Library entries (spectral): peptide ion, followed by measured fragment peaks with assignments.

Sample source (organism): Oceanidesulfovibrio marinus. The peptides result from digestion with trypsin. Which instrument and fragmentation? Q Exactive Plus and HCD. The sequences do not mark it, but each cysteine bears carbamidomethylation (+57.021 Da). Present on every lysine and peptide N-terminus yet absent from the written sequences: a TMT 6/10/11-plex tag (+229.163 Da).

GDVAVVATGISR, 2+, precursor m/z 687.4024
#1 [112.087, 8] R-NH3 immonium
#2 [136.076, 12]
#3 [158.092, 17] y1-NH3
#4 [171.716, 10]
#5 [173.150, 9]
#6 [175.119, 100] y1
#7 [210.025, 38]
#8 [212.041, 11]
#9 [229.129, 16]
#10 [230.113, 42] internal ATG
#11 [230.170, 90] tag ion
#12 [245.124, 13] y2-NH3
#13 [248.180, 11]
#14 [285.039, 14]
#15 [325.186, 9]
#16 [333.215, 11]
#17 [361.210, 22]
#18 [376.276, 14]
#19 [385.734, 13]
#20 [402.218, 46] b2
#21 [433.296, 9]
#22 [479.257, 12]
#23 [490.254, 16]
#24 [490.319, 29]
#25 [491.283, 9]
#26 [501.285, 12] b3
#27 [514.777, 8]
#28 [522.769, 12]
#29 [555.161, 14]
#30 [557.159, 9]
#31 [572.322, 17] b4
#32 [574.303, 13]
#33 [604.295, 19]
#34 [605.346, 25]
#35 [654.841, 27]
#36 [655.875, 9]
#37 [665.390, 12]
#38 [665.882, 8]
#39 [669.406, 32]
#40 [671.395, 26] b5
#41 [675.367, 11]
#42 [677.884, 14]
#43 [678.390, 32] precursor-H2O^2
#44 [679.376, 9]
#45 [703.357, 25]
#46 [704.366, 37]
#47 [718.429, 21]
#48 [719.431, 21]
#49 [770.462, 17] b6
#50 [841.499, 10] b7
#51 [858.445, 10]
#52 [873.514, 14] y9
#53 [883.518, 14]
#54 [957.512, 9]
#55 [972.583, 20] y10
#56 [999.567, 8] b9
#57 [1012.561, 20]
#58 [1028.554, 13]
#59 [1038.495, 12]
#60 [1143.604, 9]
#61 [1215.665, 28]
#62 [1216.654, 47]
#63 [1217.653, 52]
#64 [1218.652, 53]
Match probability: 99%

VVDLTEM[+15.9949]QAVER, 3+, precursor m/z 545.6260
#1 [101.071, 6] Q immonium
#2 [102.055, 32] E immonium
#3 [110.071, 11]
#4 [120.081, 11]
#5 [136.075, 34]
#6 [156.076, 7]
#7 [165.068, 8]
#8 [167.081, 6]
#9 [175.119, 49] y1
#10 [195.076, 12]
#11 [198.076, 7]
#12 [213.087, 7]
#13 [220.506, 14]
#14 [230.170, 33] tag ion
#15 [248.180, 9]
#16 [259.074, 12] internal EM[+15.9949]-H2O
#17 [276.100, 10] internal M[+15.9949]Q
#18 [277.085, 6] internal EM[+15.9949]
#19 [301.243, 10] a1
#20 [304.161, 22] y2
#21 [327.718, 11]
#22 [328.219, 12]
#23 [329.238, 22] b1
#24 [358.228, 6]
#25 [370.230, 14]
#26 [376.275, 25]
#27 [379.236, 6]
#28 [403.229, 31] y3
#29 [420.754, 19]
#30 [428.306, 12] b2
#31 [434.751, 10]
#32 [444.237, 6]
#33 [447.311, 12]
#34 [463.308, 6]
#35 [473.327, 13]
#36 [474.266, 49] y4
#37 [508.269, 10]
#38 [512.285, 7]
#39 [512.616, 8]
#40 [513.838, 67]
#41 [518.287, 6]
#42 [518.349, 9]
#43 [518.619, 7]
#44 [524.294, 6] precursor-CH4SO^3
#45 [524.944, 10]
#46 [543.333, 100] b3
#47 [572.323, 6]
#48 [584.312, 6] y5-H2O
#49 [585.296, 17] y5-NH3
#50 [589.387, 6]
#51 [602.325, 36] y5
#52 [631.397, 12]
#53 [654.427, 21]
#54 [656.417, 42] b4
#55 [668.336, 6]
#56 [685.363, 26] y6-CH4SO
#57 [701.367, 13]
#58 [739.453, 24] b5-H2O
#59 [749.362, 13] y6
#60 [757.466, 22] b5
#61 [814.402, 13] y7-CH4SO
#62 [833.402, 6]
#63 [878.400, 9] y7
#64 [886.508, 13] b6
Match probability: 99%

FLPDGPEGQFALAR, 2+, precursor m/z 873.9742
#1 [116.168, 2]
#2 [116.174, 2]
#3 [120.081, 5] F immonium
#4 [139.732, 2]
#5 [157.108, 1] y1-H2O
#6 [158.092, 2] y1-NH3
#7 [173.150, 3]
#8 [175.119, 23] y1
#9 [175.156, 3]
#10 [185.128, 1] internal AL
#11 [188.160, 2]
#12 [218.486, 2]
#13 [218.611, 2]
#14 [218.624, 2]
#15 [229.129, 4] y2-NH3
#16 [230.170, 38] tag ion
#17 [246.156, 4] y2
#18 [248.180, 2]
#19 [301.672, 2]
#20 [342.213, 3] y3-NH3
#21 [349.243, 19] a1
#22 [359.240, 3] y3
#23 [376.255, 2]
#24 [377.238, 87] b1
#25 [430.277, 3] y4
#26 [462.327, 19] a2
#27 [484.257, 2]
#28 [489.319, 2]
#29 [490.322, 100] b2
#30 [493.264, 2]
#31 [496.205, 2] internal PDGPE
#32 [521.776, 2]
#33 [529.319, 2]
#34 [577.346, 2] y5
#35 [585.805, 3]
#36 [629.315, 5] y12^2
#37 [659.340, 4]
#38 [682.895, 5]
#39 [685.854, 4] y13^2
#40 [686.359, 4] y13^2 isotope
#41 [702.402, 62] b4
#42 [759.424, 5] b5
#43 [762.425, 14] y7
#44 [787.966, 2]
#45 [864.971, 5] precursor-H2O^2
#46 [865.465, 6] precursor-NH3^2
#47 [985.519, 6] b7
#48 [988.523, 4] y9
#49 [1028.524, 2] y10-NH3
#50 [1042.544, 2] b8
#51 [1045.543, 75] y10
#52 [1160.568, 4] y11
#53 [1170.602, 4] b9
#54 [1240.599, 2] y12-NH3
#55 [1257.452, 2]
#56 [1257.622, 60] y12
#57 [1370.707, 10] y13
#58 [1388.706, 3] b11
#59 [1501.784, 2] b12
#60 [1517.781, 3]
#61 [1572.812, 2] b13
#62 [1588.808, 3]
#63 [1589.812, 9]
#64 [1590.817, 10]
Match probability: 99%

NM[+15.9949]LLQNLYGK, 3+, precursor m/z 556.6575
#1 [101.071, 9] Q immonium
#2 [110.071, 4]
#3 [120.081, 4]
#4 [136.075, 25] Y immonium
#5 [175.118, 2]
#6 [181.060, 2]
#7 [183.112, 5]
#8 [198.087, 4]
#9 [200.139, 8] internal NL-CO
#10 [215.113, 3] internal QN-CO
#11 [220.408, 5]
#12 [220.425, 2]
#13 [225.098, 5]
#14 [226.082, 7]
#15 [228.134, 5] internal NL
#16 [230.170, 17] tag ion
#17 [242.149, 6] internal LQ
#18 [243.108, 14] internal QN
#19 [246.127, 16]
#20 [248.180, 8]
#21 [249.159, 3]
#22 [288.672, 8]
#23 [294.144, 3]
#24 [298.683, 4] y3^2
#25 [302.669, 12]
#26 [311.170, 4]
#27 [339.166, 4]
#28 [344.212, 4] b1
#29 [356.192, 4] internal LQN
#30 [359.211, 13]
#31 [376.275, 19] y1
#32 [422.748, 2]
#33 [432.293, 3]
#34 [433.296, 100] y2
#35 [471.748, 4]
#36 [480.261, 8]
#37 [485.328, 4]
#38 [491.248, 26] b2
#39 [504.805, 6]
#40 [534.345, 3]
#41 [535.346, 3]
#42 [536.803, 11]
#43 [540.334, 7] b3-CH4SO
#44 [564.853, 3]
#45 [576.337, 4] a3
#46 [595.354, 3]
#47 [596.359, 89] y3
#48 [604.331, 48] b3
#49 [621.873, 5]
#50 [653.417, 7] b4-CH4SO
#51 [689.419, 3] a4
#52 [709.445, 9] y4
#53 [717.416, 35] b4
#54 [746.405, 3]
#55 [748.405, 3]
#56 [781.475, 4] b5-CH4SO
#57 [818.446, 3]
#58 [819.443, 3]
#59 [823.487, 8] y5
#60 [845.474, 11] b5
#61 [895.518, 7] b6-CH4SO
#62 [934.518, 2] y6-NH3
#63 [959.517, 16] b6
#64 [961.514, 3]
Match probability: 99%

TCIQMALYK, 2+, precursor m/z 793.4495
#1 [110.072, 21]
#2 [120.081, 5]
#3 [133.043, 7] C(cam) immonium
#4 [136.076, 6] Y immonium
#5 [159.091, 51]
#6 [175.119, 7]
#7 [176.159, 7]
#8 [198.355, 10]
#9 [198.366, 9]
#10 [216.098, 7]
#11 [230.170, 81] tag ion
#12 [248.180, 43]
#13 [255.145, 5]
#14 [272.172, 7]
#15 [287.134, 14]
#16 [293.184, 9]
#17 [298.096, 5]
#18 [331.217, 8] b1
#19 [343.254, 5]
#20 [376.275, 100] y1
#21 [400.276, 5]
#22 [407.246, 5]
#23 [491.249, 8] b2
#24 [492.763, 6]
#25 [507.316, 37]
#26 [513.359, 7]
#27 [539.338, 10] y2
#28 [545.286, 13]
#29 [556.817, 7]
#30 [564.280, 7]
#31 [569.586, 4]
#32 [578.353, 39]
#33 [602.369, 6]
#34 [604.331, 6] b3
#35 [612.427, 5]
#36 [628.348, 6]
#37 [636.319, 8]
#38 [652.423, 5] y3
#39 [692.346, 6]
#40 [723.459, 6] y4
#41 [728.330, 4]
#42 [732.393, 7] b4
#43 [775.430, 9]
#44 [776.423, 7]
#45 [784.844, 6]
#46 [784.935, 5] precursor-NH3^2
#47 [785.346, 8]
#48 [842.445, 14]
#49 [853.374, 7]
#50 [853.872, 9]
#51 [854.497, 6] y5
#52 [863.429, 5] b5
#53 [906.443, 11]
#54 [933.387, 8]
#55 [933.888, 13]
#56 [934.377, 6]
#57 [934.485, 5]
#58 [941.516, 7]
#59 [982.556, 4] y6
#60 [990.435, 6]
#61 [1005.511, 10]
#62 [1047.556, 6] b7
#63 [1427.755, 7]
#64 [1428.756, 12]
Match probability: 99%